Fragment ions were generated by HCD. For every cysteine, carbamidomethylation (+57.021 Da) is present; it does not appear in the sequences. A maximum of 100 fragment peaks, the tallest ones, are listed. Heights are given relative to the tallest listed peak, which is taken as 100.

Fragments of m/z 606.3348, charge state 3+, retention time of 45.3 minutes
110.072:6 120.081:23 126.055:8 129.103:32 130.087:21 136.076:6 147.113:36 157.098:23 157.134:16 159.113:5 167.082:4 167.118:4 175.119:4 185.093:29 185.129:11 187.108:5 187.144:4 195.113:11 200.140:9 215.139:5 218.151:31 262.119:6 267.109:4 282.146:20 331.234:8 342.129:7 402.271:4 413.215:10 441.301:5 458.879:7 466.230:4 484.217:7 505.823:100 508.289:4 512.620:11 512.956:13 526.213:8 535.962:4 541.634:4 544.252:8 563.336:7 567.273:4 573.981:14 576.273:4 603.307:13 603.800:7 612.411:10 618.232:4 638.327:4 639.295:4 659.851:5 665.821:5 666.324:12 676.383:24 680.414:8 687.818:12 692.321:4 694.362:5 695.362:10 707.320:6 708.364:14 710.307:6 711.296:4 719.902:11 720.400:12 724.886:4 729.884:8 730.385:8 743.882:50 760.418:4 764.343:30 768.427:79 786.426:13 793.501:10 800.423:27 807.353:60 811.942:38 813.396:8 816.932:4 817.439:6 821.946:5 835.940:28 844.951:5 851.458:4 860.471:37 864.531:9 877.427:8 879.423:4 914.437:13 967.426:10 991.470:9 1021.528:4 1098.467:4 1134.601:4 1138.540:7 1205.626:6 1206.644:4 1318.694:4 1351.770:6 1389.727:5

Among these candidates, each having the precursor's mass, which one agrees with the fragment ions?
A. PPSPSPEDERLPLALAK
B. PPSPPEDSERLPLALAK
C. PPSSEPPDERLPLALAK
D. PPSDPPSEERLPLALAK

A, which is PPSPSPEDERLPLALAK. Matched b and y ions by option: 23 for A, 18 for B, 19 for C and 17 for D.

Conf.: 99%
Ions assigned: 147.113 (y1) | 218.151 (y2) | 331.234 (y3) | 402.271 (y4) | 612.411 (y6) | 441.301 (y8++) | 505.823 (y9++) | 563.336 (y10++) | 1351.770 (y12) | 676.383 (y12++) | 719.902 (y13++) | 768.427 (y14++) | 512.620 (y14+++) | 811.942 (y15++) | 541.634 (y15+++) | 860.471 (y16++) | 573.981 (y16+++) | 195.113 (b2) | 282.146 (b3) | 466.230 (b5) | 692.321 (b7) | 807.353 (b8) | 708.364 (b13++) | 743.882 (b14++) | 800.423 (b15++) | 835.940 (b16++) | 129.103 (y1-H2O) | 130.087 (y1-NH3) | 200.140 (y2-H2O) | 851.458 (y16-H2O++) | 167.118 (a2) | 157.098 (PS-CO internal) | 157.134 (LA-CO internal) | 167.082 (PS-H2O internal) | 185.093 (PS internal) | 185.129 (LA internal) | 342.129 (PED internal) | 526.213 (PSPED internal) | 512.956 (y14+++ iso1) | 720.400 (y13++ iso1)